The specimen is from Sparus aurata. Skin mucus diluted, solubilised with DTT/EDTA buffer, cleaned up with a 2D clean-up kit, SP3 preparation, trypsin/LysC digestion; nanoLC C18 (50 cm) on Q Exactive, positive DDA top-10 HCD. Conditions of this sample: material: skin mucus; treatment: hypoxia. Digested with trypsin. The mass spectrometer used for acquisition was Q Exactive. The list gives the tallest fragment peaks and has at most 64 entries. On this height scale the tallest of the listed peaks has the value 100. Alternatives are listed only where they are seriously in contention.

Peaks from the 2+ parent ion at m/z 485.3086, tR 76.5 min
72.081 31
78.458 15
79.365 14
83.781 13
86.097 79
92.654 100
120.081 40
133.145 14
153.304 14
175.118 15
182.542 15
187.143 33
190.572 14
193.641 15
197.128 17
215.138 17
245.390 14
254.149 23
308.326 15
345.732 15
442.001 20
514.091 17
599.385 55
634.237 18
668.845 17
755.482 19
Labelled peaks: 175.118 y1; 599.385 y5; 755.482 y7; 215.138 b2; 197.128 b2-H2O; 254.149 b3-H2O; 187.143 a2; 72.081 immonium V; 86.097 immonium L/I
Top hit: LTGVPTLLR [fairly confident, 90%]
Formula: C44H80N12O12; Calculated mass: 968.6019 Da; Matched intensity: 44%; Protein's organism: Sparus aurata; Neutral mass: 968.603 Da; Order not shown by the fragments: L1-T2, G3-V4, P5-L8